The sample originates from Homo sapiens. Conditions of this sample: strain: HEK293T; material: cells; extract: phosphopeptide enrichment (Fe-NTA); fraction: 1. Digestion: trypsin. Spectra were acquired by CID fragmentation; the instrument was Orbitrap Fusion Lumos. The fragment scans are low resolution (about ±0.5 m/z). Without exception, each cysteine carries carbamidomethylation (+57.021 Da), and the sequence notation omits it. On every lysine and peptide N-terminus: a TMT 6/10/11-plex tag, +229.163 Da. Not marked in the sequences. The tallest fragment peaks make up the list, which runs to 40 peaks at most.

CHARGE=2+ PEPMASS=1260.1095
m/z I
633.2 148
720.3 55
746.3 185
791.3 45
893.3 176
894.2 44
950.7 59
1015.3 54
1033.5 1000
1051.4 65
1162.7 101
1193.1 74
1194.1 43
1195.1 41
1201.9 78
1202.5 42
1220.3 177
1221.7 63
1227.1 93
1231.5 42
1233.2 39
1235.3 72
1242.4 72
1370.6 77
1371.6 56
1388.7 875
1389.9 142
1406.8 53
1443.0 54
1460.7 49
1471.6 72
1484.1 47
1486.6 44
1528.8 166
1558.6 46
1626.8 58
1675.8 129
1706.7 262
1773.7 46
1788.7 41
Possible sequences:
1. MASNIFGT[+79.9663]PEENQASWAK | 98%
Modified residues: phosphorylation on T8 | Bond coverage: 8 of 17 | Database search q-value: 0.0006 | From protein: Jupiter microtubule associated homolog 1 (JPT1, Q9UK76)
Fragment assignments:
b4 or y3 633.2
y4 720.3
b5 746.3
y5 791.3
b6 893.3
b6 isotope 894.2
b7 950.7
y7 or b8-H3PO4 1033.5
y8 1162.7
y10-H2O 1370.6
y10 1388.7
y11-H3PO4 1471.6
b11 1486.6
y12-H3PO4 1528.8
y12 1626.8
y13-H3PO4 1675.8
y13 1773.7